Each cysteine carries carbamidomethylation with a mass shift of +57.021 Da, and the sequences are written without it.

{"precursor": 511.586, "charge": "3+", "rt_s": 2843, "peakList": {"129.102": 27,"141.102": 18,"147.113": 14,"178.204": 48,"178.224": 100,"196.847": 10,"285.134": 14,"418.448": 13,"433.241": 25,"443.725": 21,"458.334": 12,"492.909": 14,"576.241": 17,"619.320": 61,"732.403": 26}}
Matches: {"HFCNK[GG]LWNATK": 0.99}
Modifications: a diglycine remnant of ubiquitin on K5; Calculated monoisotopic mass: 1531.7354 Da; Share of listed intensity explained: 40%; Bond coverage: 5 of 10; From protein: Valine--tRNA ligase (VARS1, P26640); Taxon: Homo sapiens; Stretches of unproven order: H1-F2, C3-K5, N8-T10
Annotated peaks:
- 619.320: y5
- 129.102: y1-H2O
- 732.403: y6
- 433.241: y4
- 285.134: b2
- 147.113: y1

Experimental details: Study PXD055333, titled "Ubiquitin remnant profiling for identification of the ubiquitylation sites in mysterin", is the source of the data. Organism: Homo sapiens. Conditions of this sample: strain: HEK293T; material: cells; genotype: mysterin RING finger mutant (H4014N) overexpression; extract: K-ε-GG ubiquitin remnant peptide enrichment. Proteolytic enzyme: trypsin. MS2 spectra: HCD, acquired on Orbitrap Fusion Lumos.